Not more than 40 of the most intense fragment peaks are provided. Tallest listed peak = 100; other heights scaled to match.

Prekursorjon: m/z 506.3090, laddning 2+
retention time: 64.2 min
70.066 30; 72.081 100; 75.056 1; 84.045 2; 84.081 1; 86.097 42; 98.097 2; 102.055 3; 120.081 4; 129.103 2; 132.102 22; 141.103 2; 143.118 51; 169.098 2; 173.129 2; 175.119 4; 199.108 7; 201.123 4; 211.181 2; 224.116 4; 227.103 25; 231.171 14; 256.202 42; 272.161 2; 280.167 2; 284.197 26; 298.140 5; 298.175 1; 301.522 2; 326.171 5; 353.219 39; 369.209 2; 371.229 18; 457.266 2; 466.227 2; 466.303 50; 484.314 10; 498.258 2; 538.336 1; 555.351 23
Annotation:
ion	m/z
y1 +L	132.102
y2 +V	231.171
y4 +PE	457.266
b2 +(cam)-II	284.197
b3 +S	371.229
b4 +L	484.314
b5 +A	555.351
b3-H2O	353.219
b4-H2O	466.303
a1	143.118
a2	256.202
int AP-CO	141.103
int AP	169.098
int IS-CO	173.129
int PE-CO	199.108
int IS	201.123
int PE	227.103
int SLA	272.161
int APE	298.140
int PEV	326.171
immonium P	70.066
immonium V	72.081
immonium E-H2O	84.045
immonium L/I	86.097
immonium E	102.055
ID: (cam)-IISLAPEVL, 75%
Observed mass: 1010.603 Da

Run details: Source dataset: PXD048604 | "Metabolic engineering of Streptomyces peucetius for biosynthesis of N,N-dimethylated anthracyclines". Species sampled: Streptomyces peucetius subsp. caesius. Digested with trypsin. Instrument: Q Exactive HF, HCD.